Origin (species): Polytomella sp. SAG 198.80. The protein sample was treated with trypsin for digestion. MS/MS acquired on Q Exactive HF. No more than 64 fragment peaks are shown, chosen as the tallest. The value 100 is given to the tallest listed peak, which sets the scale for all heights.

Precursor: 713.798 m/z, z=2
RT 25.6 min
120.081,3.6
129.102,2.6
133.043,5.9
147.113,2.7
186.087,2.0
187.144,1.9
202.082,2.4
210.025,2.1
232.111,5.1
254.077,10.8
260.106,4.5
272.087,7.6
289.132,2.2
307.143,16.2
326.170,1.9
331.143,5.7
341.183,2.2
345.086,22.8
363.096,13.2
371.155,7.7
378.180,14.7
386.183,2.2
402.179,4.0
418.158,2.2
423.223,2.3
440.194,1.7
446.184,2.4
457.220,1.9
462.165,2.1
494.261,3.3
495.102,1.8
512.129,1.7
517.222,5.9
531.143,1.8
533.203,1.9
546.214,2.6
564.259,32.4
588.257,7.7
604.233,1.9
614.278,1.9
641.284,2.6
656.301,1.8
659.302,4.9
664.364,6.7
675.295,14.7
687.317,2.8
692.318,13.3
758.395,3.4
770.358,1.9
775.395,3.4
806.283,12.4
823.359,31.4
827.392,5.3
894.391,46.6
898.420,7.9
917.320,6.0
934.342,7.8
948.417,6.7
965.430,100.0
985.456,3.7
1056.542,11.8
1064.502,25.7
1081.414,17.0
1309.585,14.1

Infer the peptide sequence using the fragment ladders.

Precursor at m/z 713.798 and 2+, hence neutral mass 1425.581 Da.

y series from the C-terminal end, starting value H2O + H+ (19.018):
y1 147.113: +128.095 = K
y2 307.143: +160.030 = C(+57.02)
y3 378.180: +71.037 = A
y4 564.259: +186.079 = W
y5 692.318: +128.059 = Q
y6 823.359: +131.041 = M
y7 894.391: +71.032 = A
y8 965.430: +71.039 = A
y9 1064.502: +99.072 = V
Last y -> MH+ (whole peptide): 362.09 = residues not identified by this step

b ions in order from the N-terminus, measured from a proton (1.007):
b(n) 363.096: +362.089 = residues not identified by this step
b(n) 462.165: +99.069 = V
b(n) 533.203: +71.038 = A
b(n) 604.233: +71.030 = A

What the steps support is [gap 362.089]VAAMQWAC[+57.0215]K; they leave the rest open.

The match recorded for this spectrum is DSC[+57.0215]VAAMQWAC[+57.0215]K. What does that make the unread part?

362.089 Da is DSC[+57.0215], whose residues add up to 362.090.
Whole peptide: calculated 1425.584 Da, measured 1425.581.

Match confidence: 99%
Annotated peaks:
147.113: y1
307.143: y2
378.180: y3
564.259: y4
692.318: y5
823.359: y6
894.391: y7
965.430: y8
1064.502: y9
363.096: b3
462.165: b4
533.203: b5
604.233: b6
129.102: y1-H2O
289.132: y2-H2O
675.295: y5-NH3
345.086: b3-H2O
232.111: internal C[+57.0215]V-CO
260.106: internal C[+57.0215]V
331.143: internal C[+57.0215]VA
386.183: internal QWA
402.179: internal C[+57.0215]VAA
446.184: internal MQW
517.222: internal AMQW
546.214: internal QWAC[+57.0215]
133.043: Imm-C(cam)